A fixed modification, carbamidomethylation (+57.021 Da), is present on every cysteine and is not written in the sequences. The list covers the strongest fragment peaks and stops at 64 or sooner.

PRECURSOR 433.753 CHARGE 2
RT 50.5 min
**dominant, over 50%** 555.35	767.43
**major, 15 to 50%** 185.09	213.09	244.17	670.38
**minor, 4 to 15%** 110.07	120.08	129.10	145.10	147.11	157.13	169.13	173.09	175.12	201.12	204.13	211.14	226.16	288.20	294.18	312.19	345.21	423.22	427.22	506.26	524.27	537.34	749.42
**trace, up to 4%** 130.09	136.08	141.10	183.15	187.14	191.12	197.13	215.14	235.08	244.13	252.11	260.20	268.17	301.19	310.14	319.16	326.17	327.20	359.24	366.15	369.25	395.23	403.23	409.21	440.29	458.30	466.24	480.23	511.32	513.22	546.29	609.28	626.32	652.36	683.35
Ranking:
  VPDPLTPK | 0.99
Mods: none
Elemental formula: C40H67N9O12
Calculated monoisotopic mass: 865.4909 Da
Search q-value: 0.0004
Measured neutral mass: 865.491 Da
Fragment matches: 147.11 y1, 244.17 y2, 345.21 y3, 458.30 y4, 555.35 y5, 670.38 y6, 767.43 y7, 197.13 b2, 409.21 b4, 129.10 y1-H2O, 130.09 y1-NH3, 226.16 y2-H2O, 327.20 y3-H2O, 440.29 y4-H2O, 537.34 y5-H2O, 652.36 y6-H2O, 749.42 y7-H2O, 169.13 a2, 183.15 int PL-CO, 185.09 int PD-CO, 187.14 int LT-CO, 211.14 int PL, 213.09 int PD, 215.14 int LT, 294.18 int PLT-H2O, 310.14 int PDP, 312.19 int PLT, 326.17 int DPL, 423.22 int PDPL, 427.22 int DPLT, 524.27 int PDPLT

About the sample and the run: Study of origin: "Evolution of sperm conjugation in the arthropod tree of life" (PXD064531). Spermatostyles microdissected from seminal vesicles, sperm removed, solubilised in Laemmli buffer, separated by SDS-PAGE into 4 slices, in-gel trypsin digestion; nanoLC C18 90 min gradient on Orbitrap Fusion Lumos, data-dependent top-20 CID MS/MS. Sample details: organism: Cuerna striata; material: spermatostyles (pooled from several males); extract: SDS-PAGE gel slice, in-gel tryptic digest; fraction: gel slice 4. Proteins were proteolysed with trypsin. Which instrument? Orbitrap Fusion Lumos.